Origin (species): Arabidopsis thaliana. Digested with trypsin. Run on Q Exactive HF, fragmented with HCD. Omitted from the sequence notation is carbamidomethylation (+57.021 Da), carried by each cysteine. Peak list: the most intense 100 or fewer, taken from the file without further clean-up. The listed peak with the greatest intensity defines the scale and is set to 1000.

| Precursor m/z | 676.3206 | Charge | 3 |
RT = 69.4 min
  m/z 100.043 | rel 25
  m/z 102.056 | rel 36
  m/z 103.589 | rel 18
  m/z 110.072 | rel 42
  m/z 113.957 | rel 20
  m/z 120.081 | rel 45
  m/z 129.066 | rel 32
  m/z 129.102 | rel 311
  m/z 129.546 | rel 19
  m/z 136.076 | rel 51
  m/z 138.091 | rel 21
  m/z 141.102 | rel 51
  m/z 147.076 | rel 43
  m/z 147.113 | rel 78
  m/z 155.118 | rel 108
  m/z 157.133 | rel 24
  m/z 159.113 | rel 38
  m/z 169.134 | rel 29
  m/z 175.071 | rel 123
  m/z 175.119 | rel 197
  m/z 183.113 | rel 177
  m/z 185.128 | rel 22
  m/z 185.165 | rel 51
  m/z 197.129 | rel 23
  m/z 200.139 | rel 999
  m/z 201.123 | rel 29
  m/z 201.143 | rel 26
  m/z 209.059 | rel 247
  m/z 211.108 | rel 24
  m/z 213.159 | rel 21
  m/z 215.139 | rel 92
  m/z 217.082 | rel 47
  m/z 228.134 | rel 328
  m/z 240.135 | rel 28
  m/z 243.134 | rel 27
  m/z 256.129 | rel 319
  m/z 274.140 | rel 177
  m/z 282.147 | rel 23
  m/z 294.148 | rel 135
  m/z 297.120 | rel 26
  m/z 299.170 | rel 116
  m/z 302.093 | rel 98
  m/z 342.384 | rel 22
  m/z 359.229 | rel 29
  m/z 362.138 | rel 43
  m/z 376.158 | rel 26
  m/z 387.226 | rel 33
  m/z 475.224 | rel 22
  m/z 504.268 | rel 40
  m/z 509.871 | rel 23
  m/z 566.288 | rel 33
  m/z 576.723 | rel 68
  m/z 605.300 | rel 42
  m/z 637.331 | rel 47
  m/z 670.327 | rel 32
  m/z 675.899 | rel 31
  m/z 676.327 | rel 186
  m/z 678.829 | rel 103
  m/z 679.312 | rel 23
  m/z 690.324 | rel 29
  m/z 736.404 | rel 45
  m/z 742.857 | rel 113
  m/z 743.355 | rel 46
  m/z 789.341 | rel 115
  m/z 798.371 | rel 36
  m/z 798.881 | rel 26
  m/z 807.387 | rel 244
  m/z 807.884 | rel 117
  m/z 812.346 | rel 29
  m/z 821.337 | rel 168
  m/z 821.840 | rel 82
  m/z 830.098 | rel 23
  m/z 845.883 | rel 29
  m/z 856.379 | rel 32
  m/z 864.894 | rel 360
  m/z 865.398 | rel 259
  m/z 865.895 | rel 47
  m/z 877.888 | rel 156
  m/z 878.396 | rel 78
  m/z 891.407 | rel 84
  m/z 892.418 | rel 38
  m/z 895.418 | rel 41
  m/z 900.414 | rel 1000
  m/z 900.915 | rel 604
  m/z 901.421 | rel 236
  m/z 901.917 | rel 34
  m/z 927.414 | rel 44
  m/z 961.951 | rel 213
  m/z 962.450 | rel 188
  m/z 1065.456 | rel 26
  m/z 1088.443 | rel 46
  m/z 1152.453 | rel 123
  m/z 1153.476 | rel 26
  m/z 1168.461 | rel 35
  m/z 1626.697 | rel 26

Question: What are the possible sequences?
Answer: {"NLADEQFSDRDVAYIDR": 0.99}

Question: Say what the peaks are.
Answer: 102.06 immonium E, 120.08 immonium F, 136.08 immonium Y, 157.13 internal LA-CO, 175.12 y1, 185.13 internal LA, 200.14 a2, 201.14 a2 isotope, 211.11 b2-NH3, 228.13 b2, 282.15 b3-NH3, 299.17 b3, 504.27 y8++, 566.29 y4, 605.30 y10++, 637.33 y5, 670.33 precursor-H2O+++, 678.83 y11++, 736.40 y6, 742.86 y12++, 743.36 y12++ isotope, 798.37 y13-H2O++, 807.39 y13++, 807.88 y13++ isotope, 856.38 y14-NH3++, 864.89 y14++, 865.40 y14++ isotope, 865.90 y14++ 2nd isotope, 891.41 y15-H2O++, 900.41 y15++, 900.92 y15++ isotope, 901.42 y15++ 2nd isotope, 901.92 y15++ 3rd isotope

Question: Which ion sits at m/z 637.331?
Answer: That peak, m/z 637.331, is y5: the last 5 residues (AYIDR), charge 1+.